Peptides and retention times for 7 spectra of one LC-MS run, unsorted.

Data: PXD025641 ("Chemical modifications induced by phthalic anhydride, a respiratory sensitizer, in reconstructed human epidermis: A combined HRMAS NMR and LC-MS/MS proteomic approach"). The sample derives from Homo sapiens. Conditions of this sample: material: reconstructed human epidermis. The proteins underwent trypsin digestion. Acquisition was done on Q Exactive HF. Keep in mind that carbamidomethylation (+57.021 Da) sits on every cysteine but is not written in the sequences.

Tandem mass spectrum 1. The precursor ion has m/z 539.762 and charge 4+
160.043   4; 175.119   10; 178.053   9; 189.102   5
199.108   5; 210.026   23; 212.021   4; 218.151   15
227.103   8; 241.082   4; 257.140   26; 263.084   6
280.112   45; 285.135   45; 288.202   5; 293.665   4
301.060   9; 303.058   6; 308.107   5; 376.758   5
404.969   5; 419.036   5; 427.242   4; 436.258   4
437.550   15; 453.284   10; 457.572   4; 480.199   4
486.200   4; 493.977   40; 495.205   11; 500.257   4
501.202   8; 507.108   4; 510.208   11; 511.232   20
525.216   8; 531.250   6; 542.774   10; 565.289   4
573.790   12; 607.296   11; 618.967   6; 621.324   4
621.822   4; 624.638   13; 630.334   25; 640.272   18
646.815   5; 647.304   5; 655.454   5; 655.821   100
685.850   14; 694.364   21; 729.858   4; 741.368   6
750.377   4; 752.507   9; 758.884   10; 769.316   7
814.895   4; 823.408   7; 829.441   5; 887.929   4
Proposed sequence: HFPEEEQLEREEQKEAK
Assignment confidence: very strong
Peak annotations:
  218.151 y2
  573.790 y9^2+
  630.334 y10^2+
  694.364 y11^2+
  758.884 y12^2+
  823.408 y13^2+
  887.929 y14^2+
  624.638 y15^3+
  285.135 b2
  511.232 b4
  640.272 b5
  769.316 b6
  293.665 y5-NH3^2+
  621.324 y10-H2O^2+
  621.822 y10-NH3^2+
  685.850 y11-NH3^2+
  750.377 y12-NH3^2+
  814.895 y13-NH3^2+
  257.140 a2
Eluted at 67.3 min

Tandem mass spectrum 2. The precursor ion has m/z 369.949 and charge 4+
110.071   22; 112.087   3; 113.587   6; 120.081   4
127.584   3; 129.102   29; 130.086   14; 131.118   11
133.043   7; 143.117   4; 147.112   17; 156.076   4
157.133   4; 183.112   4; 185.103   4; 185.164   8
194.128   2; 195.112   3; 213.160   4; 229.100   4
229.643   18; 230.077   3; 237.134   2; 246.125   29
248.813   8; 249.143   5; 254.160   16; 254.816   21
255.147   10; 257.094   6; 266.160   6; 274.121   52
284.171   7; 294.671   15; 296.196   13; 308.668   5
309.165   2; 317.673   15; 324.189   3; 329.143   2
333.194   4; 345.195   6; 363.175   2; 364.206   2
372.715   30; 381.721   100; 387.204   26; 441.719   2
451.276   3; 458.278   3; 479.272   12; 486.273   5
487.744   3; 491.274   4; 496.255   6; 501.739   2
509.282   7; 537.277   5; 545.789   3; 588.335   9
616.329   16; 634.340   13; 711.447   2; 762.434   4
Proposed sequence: ICLVNDPRPQHK
Assignment confidence: very strong
Peak annotations:
  147.112 y1
  284.171 y2
  509.282 y4
  255.147 y4^2+
  333.194 y5^2+
  762.434 y6
  381.721 y6^2+
  254.816 y6^3+
  496.255 y8^2+
  545.789 y9^2+
  274.121 b2
  387.204 b3
  486.273 b4
  129.102 y1-H2O
  130.086 y1-NH3
  266.160 y2-H2O
  491.274 y4-H2O
  487.744 y8-NH3^2+
  537.277 y9-NH3^2+
  246.125 a2
  458.278 a4
  185.164 internal-LV-CO
  213.160 internal-LV
  230.077 internal-ND
  254.160 internal-PR
  329.143 internal-VND
  363.175 internal-PQH
  479.272 internal-PRPQ
  616.329 internal-PRPQH
  110.071 H immonium
  112.087 R-NH3 immonium
  133.043 C(cam) immonium
Eluted at 46.9 min

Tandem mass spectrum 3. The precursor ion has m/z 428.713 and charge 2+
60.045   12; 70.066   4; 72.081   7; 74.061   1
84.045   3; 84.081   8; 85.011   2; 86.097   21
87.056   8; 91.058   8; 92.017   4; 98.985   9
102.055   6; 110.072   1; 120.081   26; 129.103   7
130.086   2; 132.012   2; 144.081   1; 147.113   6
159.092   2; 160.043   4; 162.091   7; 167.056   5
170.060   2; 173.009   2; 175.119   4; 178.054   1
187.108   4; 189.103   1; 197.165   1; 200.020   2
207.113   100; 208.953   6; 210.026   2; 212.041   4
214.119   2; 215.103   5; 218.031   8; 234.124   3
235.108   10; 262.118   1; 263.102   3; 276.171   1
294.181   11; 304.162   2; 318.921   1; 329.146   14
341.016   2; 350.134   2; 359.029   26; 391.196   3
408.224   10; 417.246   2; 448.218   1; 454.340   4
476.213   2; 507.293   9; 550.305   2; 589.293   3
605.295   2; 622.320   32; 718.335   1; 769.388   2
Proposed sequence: SFDVNFK
Assignment confidence: very strong
Peak annotations:
  147.113 y1
  294.181 y2
  408.224 y3
  507.293 y4
  622.320 y5
  769.388 y6
  235.108 b2
  350.134 b3
  129.103 y1-H2O
  130.086 y1-NH3
  276.171 y2-H2O
  391.196 y3-NH3
  605.295 y5-NH3
  60.045 a1
  207.113 a2
  187.108 internal-DV-CO
  214.119 internal-VN
  215.103 internal-DV
  234.124 internal-NF-CO
  262.118 internal-NF
  263.102 internal-FD
  329.146 internal-DVN
  476.213 internal-FDVN
  72.081 V immonium
  84.081 K-NH3 immonium
  87.056 N immonium
  120.081 F immonium
Further peaks fit a co-eluting peptide: KLVIIEGDLER [z=3] - y1 175.119, y2 304.162, y3 417.246, b4 454.340, y5 589.293, y6 718.335
Eluted at 78.1 min

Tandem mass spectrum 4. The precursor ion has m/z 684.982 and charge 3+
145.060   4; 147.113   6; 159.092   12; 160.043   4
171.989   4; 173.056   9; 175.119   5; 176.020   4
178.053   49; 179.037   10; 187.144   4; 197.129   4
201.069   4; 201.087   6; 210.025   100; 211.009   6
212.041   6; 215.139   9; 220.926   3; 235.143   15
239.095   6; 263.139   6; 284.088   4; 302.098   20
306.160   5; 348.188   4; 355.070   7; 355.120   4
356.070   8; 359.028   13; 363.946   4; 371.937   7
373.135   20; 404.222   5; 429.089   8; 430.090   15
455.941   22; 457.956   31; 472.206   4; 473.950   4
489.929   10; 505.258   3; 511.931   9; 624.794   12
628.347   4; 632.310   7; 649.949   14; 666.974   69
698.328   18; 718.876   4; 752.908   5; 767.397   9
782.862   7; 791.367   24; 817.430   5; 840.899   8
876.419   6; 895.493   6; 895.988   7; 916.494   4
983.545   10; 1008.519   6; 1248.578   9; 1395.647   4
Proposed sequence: DGEAVWFGCDVGKHFNSK
Assignment confidence: very strong
Peak annotations:
  147.113 y1
  348.188 y3
  632.310 y5
  817.430 y7
  916.494 y8
  1248.578 y11
  624.794 y11^2+
  1395.647 y12
  698.328 y12^2+
  791.367 y13^2+
  840.899 y14^2+
  876.419 y15^2+
  173.056 b2
  302.098 b3
  373.135 b4
  472.206 b5
  284.088 b3-H2O
  145.060 a2
  159.092 W immonium
Eluted at 98.0 min

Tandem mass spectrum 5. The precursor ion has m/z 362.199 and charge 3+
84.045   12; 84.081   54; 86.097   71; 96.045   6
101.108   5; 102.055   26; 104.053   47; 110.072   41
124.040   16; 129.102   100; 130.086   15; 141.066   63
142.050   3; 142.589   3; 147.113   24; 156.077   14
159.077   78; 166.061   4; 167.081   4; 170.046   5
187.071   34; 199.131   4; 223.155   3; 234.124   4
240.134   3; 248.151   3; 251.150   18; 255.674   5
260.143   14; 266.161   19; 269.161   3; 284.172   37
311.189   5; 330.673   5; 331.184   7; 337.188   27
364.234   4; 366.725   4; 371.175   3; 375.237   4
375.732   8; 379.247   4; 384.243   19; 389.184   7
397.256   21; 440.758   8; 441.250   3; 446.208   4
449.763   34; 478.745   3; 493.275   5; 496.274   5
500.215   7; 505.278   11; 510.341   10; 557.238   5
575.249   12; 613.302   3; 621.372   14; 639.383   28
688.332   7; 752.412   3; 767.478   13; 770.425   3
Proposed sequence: GEMKELLHK
Assignment confidence: very strong
Peak annotations:
  147.113 y1
  284.172 y2
  142.589 y2^2+
  397.256 y3
  199.131 y3^2+
  510.341 y4
  255.674 y4^2+
  639.383 y5
  767.478 y6
  384.243 y6^2+
  449.763 y7^2+
  187.071 b2
  446.208 b4
  575.249 b5
  688.332 b6
  129.102 y1-H2O
  130.086 y1-NH3
  266.161 y2-H2O
  379.247 y3-H2O
  621.372 y5-H2O
  311.189 y5-H2O^2+
  375.237 y6-H2O^2+
  375.732 y6-NH3^2+
  440.758 y7-H2O^2+
  441.250 y7-NH3^2+
  505.278 y8-H2O^2+
  557.238 b5-H2O
  159.077 a2
  223.155 internal-LH-CO
  251.150 internal-LH
  260.143 internal-MK
  364.234 internal-LLH
  371.175 internal-EMK-H2O
  389.184 internal-EMK
  493.275 internal-ELLH
  84.045 E-H2O immonium
  84.081 K-NH3 immonium
  86.097 L/I immonium
  101.108 K immonium
  102.055 E immonium
  104.053 M immonium
  110.072 H immonium
Eluted at 35.5 min

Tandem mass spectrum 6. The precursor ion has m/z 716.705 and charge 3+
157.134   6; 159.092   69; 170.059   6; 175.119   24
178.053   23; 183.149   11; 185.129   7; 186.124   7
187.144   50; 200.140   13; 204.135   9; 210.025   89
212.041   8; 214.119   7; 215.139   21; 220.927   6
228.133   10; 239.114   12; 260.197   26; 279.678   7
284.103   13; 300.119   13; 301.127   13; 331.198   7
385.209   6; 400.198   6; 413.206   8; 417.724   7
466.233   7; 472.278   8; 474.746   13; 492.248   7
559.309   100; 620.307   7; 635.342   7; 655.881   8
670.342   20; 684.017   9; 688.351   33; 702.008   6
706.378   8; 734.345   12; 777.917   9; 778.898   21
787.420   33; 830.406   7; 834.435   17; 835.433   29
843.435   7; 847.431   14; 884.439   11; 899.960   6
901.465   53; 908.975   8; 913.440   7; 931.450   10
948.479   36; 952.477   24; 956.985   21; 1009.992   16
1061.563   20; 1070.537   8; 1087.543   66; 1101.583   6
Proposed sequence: TIKEYAQNIWNVEPSDLK
Assignment confidence: very strong
Peak annotations:
  260.197 y2
  559.309 y5
  688.351 y6
  787.420 y7
  901.465 y8
  1087.543 y9
  215.139 b2
  472.278 b4
  635.342 b5
  706.378 b6
  834.435 b7
  417.724 b7^2+
  948.479 b8
  474.746 b8^2+
  1061.563 b9
  670.342 y6-H2O
  385.209 y7-H2O^2+
  884.439 y8-NH3
  830.406 y14-NH3^2+
  931.450 b8-NH3
  466.233 b8-NH3^2+
  187.144 a2
  186.124 internal-NV-CO
  200.140 internal-NI-CO
  214.119 internal-NV
  228.133 internal-NI
  300.119 internal-PSD
  301.127 internal-WN
  400.198 internal-WNV
  413.206 internal-VEPS
  492.248 internal-KEYA
  159.092 W immonium
Eluted at 112.2 min

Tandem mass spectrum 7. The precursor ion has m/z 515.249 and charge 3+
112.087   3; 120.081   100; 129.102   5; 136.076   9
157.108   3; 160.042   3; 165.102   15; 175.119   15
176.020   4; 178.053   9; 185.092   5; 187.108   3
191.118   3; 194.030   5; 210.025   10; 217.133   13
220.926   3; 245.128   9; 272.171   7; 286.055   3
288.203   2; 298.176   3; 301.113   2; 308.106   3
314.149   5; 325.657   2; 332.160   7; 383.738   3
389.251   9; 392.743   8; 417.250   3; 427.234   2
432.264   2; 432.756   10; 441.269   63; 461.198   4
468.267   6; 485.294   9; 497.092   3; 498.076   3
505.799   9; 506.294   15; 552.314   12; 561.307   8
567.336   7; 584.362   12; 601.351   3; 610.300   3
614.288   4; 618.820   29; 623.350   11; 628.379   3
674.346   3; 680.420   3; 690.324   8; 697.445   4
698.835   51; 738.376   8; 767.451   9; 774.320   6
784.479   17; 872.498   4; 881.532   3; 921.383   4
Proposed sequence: FCDRVQDAYTLR
Assignment confidence: very strong
Peak annotations:
  175.119 y1
  288.203 y2
  389.251 y3
  552.314 y4
  623.350 y5
  738.376 y6
  561.307 y9^2+
  618.820 y10^2+
  698.835 y11^2+
  308.106 b2
  921.383 b7
  461.198 b7^2+
  157.108 y1-H2O
  690.324 y11-NH3^2+
  112.087 R-NH3 immonium
  120.081 F immonium
  136.076 Y immonium
Eluted at 74.7 min